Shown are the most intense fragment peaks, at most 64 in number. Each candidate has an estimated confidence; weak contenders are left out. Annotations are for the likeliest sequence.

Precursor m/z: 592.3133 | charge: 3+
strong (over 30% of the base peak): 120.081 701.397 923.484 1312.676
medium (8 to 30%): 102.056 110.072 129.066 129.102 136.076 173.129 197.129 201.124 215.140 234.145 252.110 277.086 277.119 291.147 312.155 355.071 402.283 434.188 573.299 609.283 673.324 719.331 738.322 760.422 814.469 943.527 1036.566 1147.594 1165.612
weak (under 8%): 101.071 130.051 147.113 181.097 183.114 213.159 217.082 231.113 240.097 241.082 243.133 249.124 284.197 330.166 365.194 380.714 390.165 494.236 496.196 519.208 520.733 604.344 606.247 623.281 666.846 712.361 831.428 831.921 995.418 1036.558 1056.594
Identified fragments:
147.113  y1
402.283  y3
604.344  y5
701.397  y6
814.469  y7
943.527  y8
1056.594  y9
666.846  y11++
831.428  y14++
201.124  b2
330.166  b3
719.331  b6
129.102  y1-H2O
183.114  b2-H2O
312.155  b3-H2O
173.129  a2
102.056  imm E
Top hit: ISEIM(+15.99)EIELPSDVRK
Conf.: secure
Formula: C76H131N19O27S | Intensity explained: 33% | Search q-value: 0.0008 | Source protein: Glycerol-3-phosphate dehydrogenase [NAD(P)+] (gpsA, P46919) | Species: Bacillus subtilis | Neutral mass: 1773.918 Da

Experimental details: This one is from Bacillus subtilis subsp. subtilis str. 168. Recorded for this sample: strain: 168. Protein cleavage by trypsin. Measurements were performed with Q Exactive as the instrument.